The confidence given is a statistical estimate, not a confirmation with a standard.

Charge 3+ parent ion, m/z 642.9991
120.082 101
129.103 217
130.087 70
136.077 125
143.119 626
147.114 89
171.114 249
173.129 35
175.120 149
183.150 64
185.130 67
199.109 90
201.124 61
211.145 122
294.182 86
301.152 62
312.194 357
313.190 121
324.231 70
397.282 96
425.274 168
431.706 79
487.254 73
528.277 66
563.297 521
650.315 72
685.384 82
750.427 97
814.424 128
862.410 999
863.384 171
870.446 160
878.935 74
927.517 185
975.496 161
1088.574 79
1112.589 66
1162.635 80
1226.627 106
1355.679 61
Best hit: AVGGSSLENGQIELM[Oxidation]LHR (confidence 99%)
PTMs: oxidation on M15
Theoretical neutral mass: 1925.9629 Da
Matched intensity: 32%
Cleavages seen: 9 of 17
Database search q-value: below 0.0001
Order taken from the database: A1-V2, G3-E8, M15-H17
Annotated peaks: 143.119 a(2), 171.114 b(2), 175.120 y(1), 301.152 int VGGS, 528.277 y(8)^2, 685.384 y(5), 750.427 y(6)-64, 814.424 y(6), 878.935 y(16)^2, 927.517 y(7), 1112.589 y(9), 1162.635 y(10)-64, 1226.627 y(10), 1355.679 b(14)

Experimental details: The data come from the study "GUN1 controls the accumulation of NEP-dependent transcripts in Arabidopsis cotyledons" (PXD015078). The sample material stems from Arabidopsis thaliana. Experimental condition: strain: Col-0; genotype: wild type; material: seedlings (cotyledons); treatment: lincomycin; time: 6 days after sowing; extract: soluble protein fraction. The proteins were cleaved with trypsin. The measurements were made on Q Exactive.